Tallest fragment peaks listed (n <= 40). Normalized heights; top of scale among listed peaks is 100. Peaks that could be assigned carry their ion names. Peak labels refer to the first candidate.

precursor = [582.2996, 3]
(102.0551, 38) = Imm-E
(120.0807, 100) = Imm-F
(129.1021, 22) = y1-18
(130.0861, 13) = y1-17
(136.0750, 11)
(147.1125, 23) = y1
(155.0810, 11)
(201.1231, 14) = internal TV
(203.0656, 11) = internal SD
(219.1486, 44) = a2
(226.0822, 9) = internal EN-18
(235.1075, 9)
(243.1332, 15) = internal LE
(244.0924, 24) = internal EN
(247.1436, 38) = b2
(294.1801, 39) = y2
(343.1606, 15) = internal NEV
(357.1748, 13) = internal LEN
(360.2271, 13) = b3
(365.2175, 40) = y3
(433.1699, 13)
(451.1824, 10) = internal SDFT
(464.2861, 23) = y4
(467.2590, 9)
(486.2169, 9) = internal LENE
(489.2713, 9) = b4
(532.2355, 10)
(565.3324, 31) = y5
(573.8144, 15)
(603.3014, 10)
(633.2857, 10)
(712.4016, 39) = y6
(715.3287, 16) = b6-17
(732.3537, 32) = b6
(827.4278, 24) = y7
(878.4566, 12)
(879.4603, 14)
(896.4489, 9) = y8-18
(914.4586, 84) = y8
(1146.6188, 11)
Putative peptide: VFLENEVSDFTVAFK 0.99
Modified residues: none
Formula: C82H121N17O25
Calculated mass: 1743.8720 Da
Mass error: +2.9 ppm
Explained intensity: 85%
Backbone bonds with an ion: 12 of 14
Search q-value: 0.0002
Precursor neutral mass: 1743.877 Da

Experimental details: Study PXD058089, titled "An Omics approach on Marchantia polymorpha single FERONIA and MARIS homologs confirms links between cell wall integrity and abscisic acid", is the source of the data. Material from Marchantia polymorpha was analysed. Experimental condition: run type: fraction series; material: thallus with rhizoids; pooled conditions: Tak-1, Tak-2, Mpfer-1, Mpmri-1; extract: strong cation exchange fractionation; fraction: SCX fraction 8. The protease here was trypsin. The instrument was Q Exactive Plus, and the fragmentation method was HCD.